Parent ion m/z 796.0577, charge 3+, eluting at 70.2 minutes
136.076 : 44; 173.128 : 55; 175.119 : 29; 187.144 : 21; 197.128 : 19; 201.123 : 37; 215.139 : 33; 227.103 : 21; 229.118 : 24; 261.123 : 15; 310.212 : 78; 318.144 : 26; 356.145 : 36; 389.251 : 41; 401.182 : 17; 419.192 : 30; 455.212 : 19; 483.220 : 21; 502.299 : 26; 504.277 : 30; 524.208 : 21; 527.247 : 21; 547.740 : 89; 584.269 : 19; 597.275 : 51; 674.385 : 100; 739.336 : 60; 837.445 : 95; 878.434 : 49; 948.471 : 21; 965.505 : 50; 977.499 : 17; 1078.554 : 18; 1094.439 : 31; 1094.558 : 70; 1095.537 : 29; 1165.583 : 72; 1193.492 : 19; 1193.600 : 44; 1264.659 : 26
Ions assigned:
imm. Y 136.076
y1 175.119
int TI-CO 187.144
int TI-H2O 197.128
int EV-CO 201.123
int TI 215.139
int PE 227.103
int EV 229.118
int PEE 356.145
y3 389.251
int PEEV 455.212
b9^2 483.220
y4 504.277
b10^2 547.740
b11^2 597.275
y6 674.385
b7 739.336
y7 837.445
y8-NH3 948.471
y8 965.505
Candidates:
- SKHN(+0.98)GVDPEEVVEQYGIDTIR, 0.99
Modifications: deamidation on N4
Formula: C102H160N28O38
Precursor mass error: +2.7 ppm
Matched intensity: 55%
Protein match: Leucine--tRNA ligase, mitochondrial (LARS2, Q15031)
Location: 643-663
Taxon: Homo sapiens
Measured neutral mass: 2385.151 Da

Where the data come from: Sampled organism(s): Homo sapiens. Sample conditions: clinical group: histologically normal; time: adult; material: retina; extract: basic reversed-phase peptide fractionation; method: basic reversed-phase fractionation, LTQ Orbitrap Elite; fraction: 24. The protein sample was treated with trypsin for digestion. For these spectra the fragmentation method was HCD.